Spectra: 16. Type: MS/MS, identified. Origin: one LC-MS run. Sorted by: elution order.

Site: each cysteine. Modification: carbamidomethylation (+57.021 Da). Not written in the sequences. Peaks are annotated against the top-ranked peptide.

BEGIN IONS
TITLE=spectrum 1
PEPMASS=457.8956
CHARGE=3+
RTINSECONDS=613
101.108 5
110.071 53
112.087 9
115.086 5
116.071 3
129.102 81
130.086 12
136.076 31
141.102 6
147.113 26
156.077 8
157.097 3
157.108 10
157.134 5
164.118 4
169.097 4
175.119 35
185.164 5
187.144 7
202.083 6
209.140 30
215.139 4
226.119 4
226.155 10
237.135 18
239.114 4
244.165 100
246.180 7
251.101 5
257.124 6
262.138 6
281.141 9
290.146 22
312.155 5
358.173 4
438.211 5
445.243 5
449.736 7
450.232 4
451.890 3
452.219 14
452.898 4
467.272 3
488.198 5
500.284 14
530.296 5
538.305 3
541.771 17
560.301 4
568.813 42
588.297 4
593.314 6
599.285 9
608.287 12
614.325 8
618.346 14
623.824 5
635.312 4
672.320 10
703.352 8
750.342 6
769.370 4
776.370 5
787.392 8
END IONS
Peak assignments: y1 175.119 | y2 290.146 | y4²⁺ 281.141 | y12²⁺ 608.287 | b5 467.272 | b6 538.305 | b11²⁺ 541.771 | b12²⁺ 599.285 | y1-H2O 157.108 | b2-NH3 237.135 | precursor-H2O³⁺ 451.890 | precursor-NH3³⁺ 452.219 | imm(R-NH3) 112.087
Interpretation: RPAAAASADRDDR
Certainty: 99%
Precursor error: -0.1 ppm
Backbone bonds with an ion: 6 of 12
Observed mass: 1370.665 Da

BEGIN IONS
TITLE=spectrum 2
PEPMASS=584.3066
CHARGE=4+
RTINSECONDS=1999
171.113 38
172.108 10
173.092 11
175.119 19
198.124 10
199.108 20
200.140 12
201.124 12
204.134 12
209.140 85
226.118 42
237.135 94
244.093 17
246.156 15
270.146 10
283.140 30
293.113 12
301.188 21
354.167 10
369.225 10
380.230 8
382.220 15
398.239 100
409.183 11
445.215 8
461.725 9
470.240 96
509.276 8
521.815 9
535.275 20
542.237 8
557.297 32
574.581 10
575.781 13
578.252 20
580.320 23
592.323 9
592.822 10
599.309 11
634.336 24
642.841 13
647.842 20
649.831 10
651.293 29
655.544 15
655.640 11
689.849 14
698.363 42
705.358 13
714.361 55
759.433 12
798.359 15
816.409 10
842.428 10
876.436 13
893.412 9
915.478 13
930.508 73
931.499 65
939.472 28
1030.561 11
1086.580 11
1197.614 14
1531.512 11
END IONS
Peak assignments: y2 204.134 | y3 301.188 | y4 398.239 | y7 714.361 | y8 842.428 | y9 939.472 | y9²⁺ 470.240 | b2 199.108 | b5 580.320 | b11²⁺ 557.297 | b13²⁺ 634.336 | b14²⁺ 698.363 | y4-H2O 380.230 | y5-NH3 509.276 | y9-NH3²⁺ 461.725 | b14-NH3²⁺ 689.849 | a2 171.113 | internal-PQG 283.140 | internal-PQR 382.220 | internal-PQGMQ 542.237
Interpretation: TPPQRPPPQGGPGQPQGMQPPGK
Certainty: 90%
Precursor error: +11.7 ppm
Backbone bonds with an ion: 10 of 22
Observed mass: 2333.197 Da

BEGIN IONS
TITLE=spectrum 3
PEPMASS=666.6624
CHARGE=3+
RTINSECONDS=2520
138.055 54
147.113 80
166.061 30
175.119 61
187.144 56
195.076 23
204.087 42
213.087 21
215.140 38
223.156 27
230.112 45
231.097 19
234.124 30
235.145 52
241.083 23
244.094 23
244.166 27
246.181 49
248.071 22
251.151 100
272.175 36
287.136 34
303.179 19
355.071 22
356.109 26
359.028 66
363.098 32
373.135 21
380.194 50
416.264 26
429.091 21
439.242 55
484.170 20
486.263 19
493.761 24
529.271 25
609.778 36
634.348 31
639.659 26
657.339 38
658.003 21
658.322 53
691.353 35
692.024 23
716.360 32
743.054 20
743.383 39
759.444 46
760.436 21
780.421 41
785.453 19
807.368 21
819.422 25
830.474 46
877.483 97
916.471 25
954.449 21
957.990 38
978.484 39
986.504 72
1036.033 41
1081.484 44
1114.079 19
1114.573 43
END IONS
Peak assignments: y1 147.113 | y2 246.181 | y7 780.421 | y8 877.483 | y8²⁺ 439.242 | b10²⁺ 609.778 | a2 235.145
Interpretation: YVHKDETM[Oxidation]TPSTAFQVK
Certainty: 90%
Precursor error: +4.5 ppm
Backbone bonds with an ion: 4 of 16
Observed mass: 1996.965 Da

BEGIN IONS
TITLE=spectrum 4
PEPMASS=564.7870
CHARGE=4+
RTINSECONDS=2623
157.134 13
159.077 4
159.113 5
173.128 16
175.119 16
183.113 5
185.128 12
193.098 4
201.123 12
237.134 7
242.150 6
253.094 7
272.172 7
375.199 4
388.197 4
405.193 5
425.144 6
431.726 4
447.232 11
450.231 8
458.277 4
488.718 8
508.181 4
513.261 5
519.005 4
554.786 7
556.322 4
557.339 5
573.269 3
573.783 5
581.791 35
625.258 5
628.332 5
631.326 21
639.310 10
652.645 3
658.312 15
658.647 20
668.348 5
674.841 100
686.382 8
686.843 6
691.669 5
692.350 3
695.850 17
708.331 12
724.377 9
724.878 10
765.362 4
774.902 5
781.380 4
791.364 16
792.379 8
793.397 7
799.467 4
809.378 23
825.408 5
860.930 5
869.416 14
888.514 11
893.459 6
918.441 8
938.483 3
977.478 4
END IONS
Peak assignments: y1 175.119 | y3 375.199 | y7 869.416 | y8²⁺ 513.261 | y9²⁺ 581.791 | y9³⁺ 388.197 | y10²⁺ 631.326 | y11²⁺ 674.841 | y11³⁺ 450.231 | y12²⁺ 724.377 | y13²⁺ 774.902 | y15²⁺ 860.930 | y16²⁺ 918.441 | y17³⁺ 658.312 | b2 185.128 | b7 708.331 | b8 809.378 | b8²⁺ 405.193 | b8-H2O 791.364 | b10-H2O 977.478 | a2 157.134 | a8 781.380 | internal-TV-CO 173.128 | internal-TV-H2O 183.113 | internal-TV 201.123 | internal-VH 237.134 | internal-HD 253.094 | internal-HDGD 425.144 | y17³⁺+i 658.647 | y12²⁺+i 724.878
Interpretation: ALVHDGDTVSVHRPSFYAER
Certainty: 99%
Precursor error: +4.7 ppm
Backbone bonds with an ion: 13 of 19
Observed mass: 2255.119 Da

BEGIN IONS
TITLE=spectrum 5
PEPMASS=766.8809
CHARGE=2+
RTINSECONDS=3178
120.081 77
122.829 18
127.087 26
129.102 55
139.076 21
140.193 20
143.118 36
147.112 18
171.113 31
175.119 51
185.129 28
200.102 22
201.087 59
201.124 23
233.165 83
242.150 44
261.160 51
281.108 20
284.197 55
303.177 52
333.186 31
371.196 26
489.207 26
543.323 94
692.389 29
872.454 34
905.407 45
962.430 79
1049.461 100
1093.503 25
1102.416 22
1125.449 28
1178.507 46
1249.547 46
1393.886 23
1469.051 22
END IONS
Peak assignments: y1 175.119 | y3 333.186 | y5 543.323 | y8 905.407 | y9 962.430 | y10 1049.461 | y11 1178.507 | y12 1249.547 | b2 171.113 | b3 284.197 | a2 143.118 | internal-IA 185.129 | internal-AE 201.087 | internal-GIA 242.150
Interpretation: LGIAESGSCDPLGTR
Certainty: 99%
Precursor error: +11.2 ppm
Backbone bonds with an ion: 9 of 14
Observed mass: 1531.747 Da

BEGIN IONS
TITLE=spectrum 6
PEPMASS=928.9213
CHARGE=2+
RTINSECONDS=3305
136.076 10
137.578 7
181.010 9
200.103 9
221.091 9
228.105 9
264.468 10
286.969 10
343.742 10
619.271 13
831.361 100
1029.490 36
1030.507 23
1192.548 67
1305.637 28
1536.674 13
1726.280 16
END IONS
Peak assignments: y5 619.271 | y7 831.361 | y9 1029.490 | y10 1192.548 | y11 1305.637 | b2 221.091 | imm(Y) 136.076
Interpretation: GYSDEIYVVPDDSQNR
Certainty: 90%
Precursor error: +3.0 ppm
Backbone bonds with an ion: 6 of 15
Observed mass: 1855.828 Da

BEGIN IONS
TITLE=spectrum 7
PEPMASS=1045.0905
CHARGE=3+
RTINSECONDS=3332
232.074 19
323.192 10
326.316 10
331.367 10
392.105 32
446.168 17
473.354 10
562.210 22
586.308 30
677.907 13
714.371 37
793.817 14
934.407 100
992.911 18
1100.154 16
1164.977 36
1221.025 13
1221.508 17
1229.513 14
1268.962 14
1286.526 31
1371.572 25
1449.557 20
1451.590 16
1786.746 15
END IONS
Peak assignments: y4 586.308 | y5 714.371 | y11 1449.557 | y12²⁺ 793.817 | y15²⁺ 934.407 | y19²⁺ 1164.977 | y21²⁺ 1286.526 | y23²⁺ 1371.572 | y24²⁺ 1451.590 | b2 232.074 | b3 392.105 | b5 562.210 | internal-CGLD 446.168
Interpretation: CACGLDQSCVDPALHCNCDADQPQWR
Certainty: 90%
Precursor error: +4.2 ppm
Backbone bonds with an ion: 9 of 25
Observed mass: 3132.250 Da

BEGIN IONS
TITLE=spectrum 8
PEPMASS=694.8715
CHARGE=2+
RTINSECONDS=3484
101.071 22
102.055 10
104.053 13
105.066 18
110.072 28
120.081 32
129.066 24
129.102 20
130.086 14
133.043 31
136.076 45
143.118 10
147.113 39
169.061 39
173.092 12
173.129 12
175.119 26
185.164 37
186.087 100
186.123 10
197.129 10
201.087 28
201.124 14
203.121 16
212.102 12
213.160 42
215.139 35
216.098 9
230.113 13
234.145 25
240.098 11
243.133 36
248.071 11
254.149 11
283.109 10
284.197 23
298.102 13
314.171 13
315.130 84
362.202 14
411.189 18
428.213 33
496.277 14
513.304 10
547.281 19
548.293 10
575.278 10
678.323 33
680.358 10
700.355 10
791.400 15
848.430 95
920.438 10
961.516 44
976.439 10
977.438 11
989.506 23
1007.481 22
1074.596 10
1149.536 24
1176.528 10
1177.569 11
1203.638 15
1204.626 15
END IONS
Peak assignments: y1 147.113 | y3 362.202 | y5 547.281 | y6 678.323 | y7 791.400 | y8 848.430 | y9 961.516 | y10 1074.596 | y11 1203.638 | b2 186.087 | b3 315.130 | b4 428.213 | y1-H2O 129.102 | y1-NH3 130.086 | b2-NH3 169.061 | b3-NH3 298.102 | b4-NH3 411.189 | internal-EL-CO 215.139 | internal-SQ 216.098 | internal-EL 243.133 | internal-LIG 284.197 | imm(Q) 101.071 | imm(E) 102.055 | imm(M) 104.053
Interpretation: GQELIGLMANSQK
Certainty: 99%
Precursor error: +11.2 ppm
Backbone bonds with an ion: 9 of 12
Observed mass: 1387.728 Da

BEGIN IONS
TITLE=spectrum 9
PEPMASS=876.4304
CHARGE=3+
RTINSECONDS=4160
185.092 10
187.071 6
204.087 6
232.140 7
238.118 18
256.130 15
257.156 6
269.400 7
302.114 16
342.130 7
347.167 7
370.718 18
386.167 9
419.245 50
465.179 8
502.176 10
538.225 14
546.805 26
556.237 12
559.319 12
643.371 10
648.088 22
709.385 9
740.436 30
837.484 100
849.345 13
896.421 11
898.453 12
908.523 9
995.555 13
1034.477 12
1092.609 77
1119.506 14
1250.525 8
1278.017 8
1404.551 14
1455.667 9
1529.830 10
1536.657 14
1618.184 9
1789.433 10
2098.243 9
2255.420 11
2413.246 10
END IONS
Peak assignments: y7 643.371 | y8 740.436 | y8²⁺ 370.718 | y9 837.484 | y9²⁺ 419.245 | y10 908.523 | y11 995.555 | y12 1092.609 | y12²⁺ 546.805 | b2 302.114 | b3 465.179 | b7 849.345 | internal-PS 185.092 | internal-GTP-H2O 238.118 | internal-GTP 256.130 | internal-PSGGS 386.167
Interpretation: WDYPEGTPSGGSSTLPSAPPPASAGLK
Certainty: 90%
Precursor error: +5.4 ppm
Backbone bonds with an ion: 9 of 26
Observed mass: 2626.269 Da
Apparently also in the isolation window: DAEDAMDAMDGAVLDGR (2+, m/z 876.36): b2 187.071 | y2 232.140 | y3 347.167 | b5 502.176 | y5 559.319 | y11 1119.506

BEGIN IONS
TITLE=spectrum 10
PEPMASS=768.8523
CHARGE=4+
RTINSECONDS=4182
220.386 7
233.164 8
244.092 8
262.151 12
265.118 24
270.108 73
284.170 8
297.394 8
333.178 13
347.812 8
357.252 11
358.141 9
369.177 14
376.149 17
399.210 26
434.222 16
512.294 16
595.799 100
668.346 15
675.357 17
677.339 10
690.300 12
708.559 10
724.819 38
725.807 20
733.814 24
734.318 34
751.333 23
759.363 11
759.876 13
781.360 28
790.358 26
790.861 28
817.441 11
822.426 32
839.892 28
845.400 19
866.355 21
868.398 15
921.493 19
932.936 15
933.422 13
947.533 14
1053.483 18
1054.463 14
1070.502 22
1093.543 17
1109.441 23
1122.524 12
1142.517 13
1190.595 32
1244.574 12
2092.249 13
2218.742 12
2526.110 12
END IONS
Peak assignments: y3 333.178 | y4 434.222 | y7 751.333 | y8 866.355 | y10 1109.441 | b8 1053.483 | b12²⁺ 690.300 | b13²⁺ 733.814 | b14²⁺ 790.358 | b15²⁺ 839.892 | b16²⁺ 868.398 | b17²⁺ 932.936 | b13-H2O²⁺ 724.819 | b14-H2O²⁺ 781.360 | internal-PDG 270.108 | internal-YPD 376.149 | b13²⁺+i 734.318 | b14²⁺+i 790.861
Interpretation: HGVCWIHYPDGGSLVGEVNEDGEMTGEK
Certainty: 90%
Precursor error: +13.4 ppm
Backbone bonds with an ion: 12 of 27
Observed mass: 3071.380 Da

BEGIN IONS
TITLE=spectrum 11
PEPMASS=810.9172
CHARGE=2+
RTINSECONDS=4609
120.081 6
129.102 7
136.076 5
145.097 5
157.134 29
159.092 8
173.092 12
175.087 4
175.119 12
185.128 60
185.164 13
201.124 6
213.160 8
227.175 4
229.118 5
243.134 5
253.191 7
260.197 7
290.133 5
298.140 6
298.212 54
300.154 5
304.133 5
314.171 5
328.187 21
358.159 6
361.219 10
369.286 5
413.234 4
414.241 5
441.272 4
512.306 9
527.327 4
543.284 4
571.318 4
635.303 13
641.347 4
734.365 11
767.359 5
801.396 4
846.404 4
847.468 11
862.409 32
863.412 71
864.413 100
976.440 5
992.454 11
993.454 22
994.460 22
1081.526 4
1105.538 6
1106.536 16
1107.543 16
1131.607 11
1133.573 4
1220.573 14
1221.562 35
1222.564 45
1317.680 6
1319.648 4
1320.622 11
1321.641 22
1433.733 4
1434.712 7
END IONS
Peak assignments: y6 635.303 | y7 734.365 | y8 847.468 | y11 1131.607 | y12 1317.680 | b2 173.092 | b3 304.133 | y1-H2O 129.102 | a2 145.097 | imm(W) 159.092
Interpretation: TAMWGNLLVTADNSK
Certainty: 90%
Precursor error: +13.6 ppm
Backbone bonds with an ion: 6 of 14
Observed mass: 1619.820 Da

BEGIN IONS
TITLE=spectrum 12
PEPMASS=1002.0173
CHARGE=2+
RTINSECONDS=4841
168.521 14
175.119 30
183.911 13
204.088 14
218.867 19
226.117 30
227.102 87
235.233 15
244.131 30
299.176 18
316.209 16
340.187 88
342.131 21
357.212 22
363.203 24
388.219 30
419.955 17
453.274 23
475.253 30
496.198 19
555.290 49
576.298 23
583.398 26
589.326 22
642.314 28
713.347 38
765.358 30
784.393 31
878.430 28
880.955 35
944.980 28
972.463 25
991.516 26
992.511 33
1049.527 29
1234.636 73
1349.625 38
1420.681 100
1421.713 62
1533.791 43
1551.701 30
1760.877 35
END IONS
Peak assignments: y1 175.119 | y6 765.358 | y7 878.430 | y8 991.516 | y11 1234.636 | y13 1533.791 | b2 244.131 | b2-H2O 226.117 | b2-NH3 227.102 | internal-PEL 340.187 | internal-GSVL 357.212
Interpretation: KDPELWGSVLLESNPYR
Certainty: 90%
Precursor error: +2.0 ppm
Backbone bonds with an ion: 7 of 16
Observed mass: 2002.020 Da

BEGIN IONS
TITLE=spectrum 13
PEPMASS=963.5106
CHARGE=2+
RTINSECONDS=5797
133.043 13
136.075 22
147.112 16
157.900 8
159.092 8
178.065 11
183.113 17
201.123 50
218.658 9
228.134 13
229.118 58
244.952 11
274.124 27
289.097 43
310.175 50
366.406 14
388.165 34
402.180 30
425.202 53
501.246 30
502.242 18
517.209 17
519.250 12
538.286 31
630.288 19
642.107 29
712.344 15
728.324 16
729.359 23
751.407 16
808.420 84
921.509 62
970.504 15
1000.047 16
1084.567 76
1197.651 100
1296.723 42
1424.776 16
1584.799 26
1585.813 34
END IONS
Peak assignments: y1 147.112 | y2 310.175 | y3 425.202 | y4 538.286 | y7 808.420 | y8 921.509 | y9 1084.567 | y10 1197.651 | y11 1296.723 | y12 1424.776 | y13 1584.799 | b2 229.118 | b5 630.288 | b6 729.359 | a2 201.123 | internal-QV 228.134 | internal-IC 274.124 | internal-CQ 289.097 | internal-CQV 388.165 | internal-ICQ 402.180 | internal-VICQ 501.246 | imm(C(cam)) 133.043 | imm(Y) 136.075 | y13+i 1585.813
Interpretation: EVICQVLYLGNVIDYK
Certainty: 99%
Precursor error: +5.1 ppm
Backbone bonds with an ion: 12 of 15
Observed mass: 1925.007 Da

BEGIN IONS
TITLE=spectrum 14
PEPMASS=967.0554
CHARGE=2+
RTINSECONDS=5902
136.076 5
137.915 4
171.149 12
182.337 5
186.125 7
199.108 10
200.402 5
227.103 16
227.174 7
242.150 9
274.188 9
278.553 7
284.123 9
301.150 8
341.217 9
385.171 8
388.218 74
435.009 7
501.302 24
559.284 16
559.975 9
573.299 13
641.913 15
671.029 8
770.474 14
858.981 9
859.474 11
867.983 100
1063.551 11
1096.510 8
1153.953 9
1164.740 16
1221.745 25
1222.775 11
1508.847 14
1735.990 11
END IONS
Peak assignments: y4 388.218 | y5 501.302 | y8 770.474 | y12 1164.740 | y13 1221.745 | y18²⁺ 867.983 | y2-H2O 186.125 | y18-H2O²⁺ 858.981 | y18-NH3²⁺ 859.474 | a2 171.149 | internal-PE-CO 199.108 | internal-PE 227.103 | internal-LL 227.174 | internal-PEG 284.123 | internal-PEGT 385.171
Interpretation: VVPEGTEGPALLGLVLPSGK
Certainty: 90%
Precursor error: +1.6 ppm
Backbone bonds with an ion: 6 of 19
Observed mass: 1932.096 Da

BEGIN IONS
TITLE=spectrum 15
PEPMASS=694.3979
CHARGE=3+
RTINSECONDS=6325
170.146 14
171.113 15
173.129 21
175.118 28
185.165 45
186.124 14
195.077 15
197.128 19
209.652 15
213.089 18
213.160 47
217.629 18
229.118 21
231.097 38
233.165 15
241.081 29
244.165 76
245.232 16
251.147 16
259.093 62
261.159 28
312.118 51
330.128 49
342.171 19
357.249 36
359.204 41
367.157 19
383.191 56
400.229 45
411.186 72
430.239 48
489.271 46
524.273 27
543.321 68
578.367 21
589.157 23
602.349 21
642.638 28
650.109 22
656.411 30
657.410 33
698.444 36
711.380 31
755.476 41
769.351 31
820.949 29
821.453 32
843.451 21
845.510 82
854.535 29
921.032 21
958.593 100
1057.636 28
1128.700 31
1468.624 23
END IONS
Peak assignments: y1 175.118 | y3 359.204 | y4 430.239 | y5 543.321 | y6 656.411 | y7 755.476 | y8 854.535 | y16²⁺ 820.949 | b2 213.160 | b8 821.453 | y3-NH3 342.171 | a2 185.165
Interpretation: IVVEPPDAASFTVVLLAPSR
Certainty: 99%
Precursor error: +7.2 ppm
Backbone bonds with an ion: 10 of 19
Observed mass: 2080.172 Da

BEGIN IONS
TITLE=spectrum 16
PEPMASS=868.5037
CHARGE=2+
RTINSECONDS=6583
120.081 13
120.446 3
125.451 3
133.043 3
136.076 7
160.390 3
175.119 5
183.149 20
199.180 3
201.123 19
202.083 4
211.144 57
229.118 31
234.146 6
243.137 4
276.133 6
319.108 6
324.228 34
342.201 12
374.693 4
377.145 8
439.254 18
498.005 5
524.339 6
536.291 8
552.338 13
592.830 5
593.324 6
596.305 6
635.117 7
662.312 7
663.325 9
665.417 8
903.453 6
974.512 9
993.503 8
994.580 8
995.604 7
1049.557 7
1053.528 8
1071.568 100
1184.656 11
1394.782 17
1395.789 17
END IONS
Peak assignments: y2 234.146 | y10 974.512 | y11 1071.568 | y11²⁺ 536.291 | y12 1184.656 | y12²⁺ 592.830 | y14 1394.782 | b2 229.118 | b3 342.201 | b4 439.254 | b5 552.338 | b6 665.417 | a2 201.123 | internal-LP-CO 183.149 | internal-LP 211.144 | internal-LLP 324.228 | y14+i 1395.789
Interpretation: DLLPLLPGAIAGEIESK
Certainty: 90%
Precursor error: +9.3 ppm
Backbone bonds with an ion: 7 of 16
Observed mass: 1734.993 Da

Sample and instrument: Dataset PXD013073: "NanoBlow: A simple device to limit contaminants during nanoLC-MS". This one is from Mus musculus. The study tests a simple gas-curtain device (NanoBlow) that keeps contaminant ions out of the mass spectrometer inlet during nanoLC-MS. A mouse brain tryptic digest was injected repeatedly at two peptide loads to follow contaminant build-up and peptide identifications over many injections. Sample conditions: material: brain tryptic digest; dose: 100 ng peptide injected. Cleavage enzyme: trypsin. Acquisition: HCD on Q Exactive.